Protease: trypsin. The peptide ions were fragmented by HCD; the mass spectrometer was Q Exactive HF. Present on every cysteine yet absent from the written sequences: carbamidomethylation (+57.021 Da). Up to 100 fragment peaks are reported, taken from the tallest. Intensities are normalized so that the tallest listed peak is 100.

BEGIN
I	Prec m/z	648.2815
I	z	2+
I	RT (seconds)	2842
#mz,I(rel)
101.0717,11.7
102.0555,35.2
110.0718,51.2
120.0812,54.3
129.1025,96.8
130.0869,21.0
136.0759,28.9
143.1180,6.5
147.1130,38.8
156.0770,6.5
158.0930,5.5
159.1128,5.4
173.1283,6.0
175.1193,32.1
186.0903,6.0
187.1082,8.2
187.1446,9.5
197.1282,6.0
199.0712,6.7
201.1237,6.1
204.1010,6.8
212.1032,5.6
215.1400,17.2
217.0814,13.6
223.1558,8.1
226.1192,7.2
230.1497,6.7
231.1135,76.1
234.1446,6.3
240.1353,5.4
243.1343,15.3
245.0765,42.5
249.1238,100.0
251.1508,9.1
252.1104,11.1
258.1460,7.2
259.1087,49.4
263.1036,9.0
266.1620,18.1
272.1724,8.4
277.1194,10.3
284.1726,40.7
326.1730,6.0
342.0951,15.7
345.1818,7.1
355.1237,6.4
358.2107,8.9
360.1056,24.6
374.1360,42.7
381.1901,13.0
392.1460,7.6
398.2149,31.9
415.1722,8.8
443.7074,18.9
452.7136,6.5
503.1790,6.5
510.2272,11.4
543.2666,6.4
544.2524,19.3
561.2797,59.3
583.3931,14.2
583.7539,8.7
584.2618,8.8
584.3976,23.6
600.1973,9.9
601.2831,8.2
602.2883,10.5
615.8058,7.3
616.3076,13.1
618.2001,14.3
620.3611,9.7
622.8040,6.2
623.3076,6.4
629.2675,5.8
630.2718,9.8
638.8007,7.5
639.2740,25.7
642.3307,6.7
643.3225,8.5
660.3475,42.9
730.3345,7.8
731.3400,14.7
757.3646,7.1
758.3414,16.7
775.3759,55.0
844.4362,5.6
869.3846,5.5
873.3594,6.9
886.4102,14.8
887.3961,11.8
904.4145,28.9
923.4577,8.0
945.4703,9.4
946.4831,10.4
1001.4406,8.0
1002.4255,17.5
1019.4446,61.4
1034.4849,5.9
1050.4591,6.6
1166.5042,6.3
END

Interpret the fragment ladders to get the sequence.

Precursor at m/z 648.2815 and 2+, hence neutral mass 1294.548 Da.

y ladder, starting at 19.018 for water plus a proton, read from the C-terminus:
y1 147.1130: +128.0952 = K
y2 284.1726: +137.0596 = H
y3 398.2149: +114.0423 = N
y4 561.2797: +163.0648 = Y
y5 660.3475: +99.0678 = V
y6 775.3759: +115.0284 = D
y7 904.4145: +129.0386 = E
y8 1019.4446: +115.0301 = D
y9 1166.5042: +147.0596 = F
The gap from the last y ion to the whole peptide (MH+) is 129.05, which corresponds to E

Take a proton (1.007) as the start and read the b series from the N-terminus:
b2 277.1194: +276.1121 = a gap (could be E + F, in either order)
b3 392.1460: +115.0266 = D

We match the spectrum to EFDEDVYNHK, calculated mass 1294.547 Da.

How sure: high, 99%
Explained peaks: 147.11 -> y1, 284.17 -> y2, 398.21 -> y3, 561.28 -> y4, 660.35 -> y5, 775.38 -> y6, 904.41 -> y7, 452.71 -> y7^2, 1019.44 -> y8, 510.23 -> y8^2, 1166.50 -> y9, 583.75 -> y9^2, 277.12 -> b2, 392.15 -> b3, 129.10 -> y1-H2O, 130.09 -> y1-NH3, 266.16 -> y2-H2O, 381.19 -> y3-NH3, 543.27 -> y4-H2O, 544.25 -> y4-NH3, 643.32 -> y5-NH3, 757.36 -> y6-H2O, 758.34 -> y6-NH3, 886.41 -> y7-H2O, 887.40 -> y7-NH3, 443.71 -> y7-H2O^2, 1001.44 -> y8-H2O, 1002.43 -> y8-NH3, 259.11 -> b2-H2O, 374.14 -> b3-H2O, 503.18 -> b4-H2O, 618.20 -> b5-H2O, 102.06 -> a1, 249.12 -> a2, 639.27 -> p-H2O^2, 217.08 -> internal DE-CO, 245.08 -> internal DE, 252.11 -> internal NH, 263.10 -> internal FD, 342.10 -> internal DED-H2O, 360.11 -> internal DED, 415.17 -> internal YNH, 110.07 -> H immonium, 120.08 -> F immonium, 136.08 -> Y immonium